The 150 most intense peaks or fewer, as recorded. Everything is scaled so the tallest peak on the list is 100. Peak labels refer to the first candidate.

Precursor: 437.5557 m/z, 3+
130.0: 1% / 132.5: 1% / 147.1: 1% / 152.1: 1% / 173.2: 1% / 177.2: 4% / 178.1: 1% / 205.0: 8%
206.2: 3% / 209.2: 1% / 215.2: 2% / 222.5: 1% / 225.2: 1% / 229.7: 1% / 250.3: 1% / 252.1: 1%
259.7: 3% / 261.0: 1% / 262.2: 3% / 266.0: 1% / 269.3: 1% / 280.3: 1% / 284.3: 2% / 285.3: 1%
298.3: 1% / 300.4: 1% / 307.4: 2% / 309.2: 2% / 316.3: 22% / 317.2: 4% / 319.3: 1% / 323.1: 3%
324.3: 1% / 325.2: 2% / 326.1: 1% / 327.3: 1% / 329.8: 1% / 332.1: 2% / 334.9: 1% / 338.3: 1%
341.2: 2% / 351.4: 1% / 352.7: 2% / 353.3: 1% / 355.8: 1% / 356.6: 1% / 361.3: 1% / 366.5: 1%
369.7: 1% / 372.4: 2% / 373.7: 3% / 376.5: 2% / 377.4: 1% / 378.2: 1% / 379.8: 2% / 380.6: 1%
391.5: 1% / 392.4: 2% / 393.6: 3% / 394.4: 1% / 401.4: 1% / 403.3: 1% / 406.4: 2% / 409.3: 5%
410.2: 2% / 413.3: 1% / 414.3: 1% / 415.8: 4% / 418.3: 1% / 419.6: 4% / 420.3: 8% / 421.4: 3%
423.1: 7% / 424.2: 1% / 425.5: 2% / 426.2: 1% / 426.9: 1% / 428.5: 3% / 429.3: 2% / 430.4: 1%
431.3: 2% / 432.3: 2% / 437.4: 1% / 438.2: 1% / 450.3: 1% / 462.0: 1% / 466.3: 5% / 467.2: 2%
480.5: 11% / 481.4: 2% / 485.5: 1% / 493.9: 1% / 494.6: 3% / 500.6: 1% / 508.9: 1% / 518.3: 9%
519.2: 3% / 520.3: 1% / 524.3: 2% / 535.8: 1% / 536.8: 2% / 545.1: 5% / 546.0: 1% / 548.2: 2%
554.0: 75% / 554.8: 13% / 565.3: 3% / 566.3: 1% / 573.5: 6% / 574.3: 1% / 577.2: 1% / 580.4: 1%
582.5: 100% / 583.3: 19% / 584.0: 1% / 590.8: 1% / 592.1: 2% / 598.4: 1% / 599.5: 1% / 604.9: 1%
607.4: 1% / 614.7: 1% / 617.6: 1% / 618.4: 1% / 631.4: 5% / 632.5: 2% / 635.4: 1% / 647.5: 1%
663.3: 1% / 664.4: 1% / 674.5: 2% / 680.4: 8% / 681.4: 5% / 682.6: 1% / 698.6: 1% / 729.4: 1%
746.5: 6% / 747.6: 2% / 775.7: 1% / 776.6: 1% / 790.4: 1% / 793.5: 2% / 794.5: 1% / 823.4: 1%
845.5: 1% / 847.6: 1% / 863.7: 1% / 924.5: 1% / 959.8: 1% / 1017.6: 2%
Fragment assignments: 284.3: y2+, 431.3: y3+, 518.3: y4+, 259.7: y4++, 631.4: y5+, 316.3: y5++, 746.5: y6+, 373.7: y6++, 480.5: y8++, 554.0: y9++, 582.5: y10++, 466.3: b4+, 565.3: b5+, 680.4: b6+, 793.5: b7+, 177.2: a2+, 519.2: y4+ isotope, 566.3: b5+ isotope, 632.5: y5+ isotope, 747.6: y6+ isotope, 794.5: b7+ isotope
Peptide: FGFNVDLSFHK
ID confidence: firm
Also possible: none in contention
Modified residues: none
Theoretical neutral mass: 1309.6455 Da
Precursor mass error: -0.2 ppm
Explained intensity: 54%
Bonds covered: 9 of 10
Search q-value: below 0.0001
Order not shown by the fragments: H10-K11

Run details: Organisms in this study: Bathymodiolus thermophilus and Bathymodiolus azoricus. Sample details: material: gill tissue. The peptides result from digestion with trypsin. Fragment masses are of low resolution, good to about 0.5 m/z.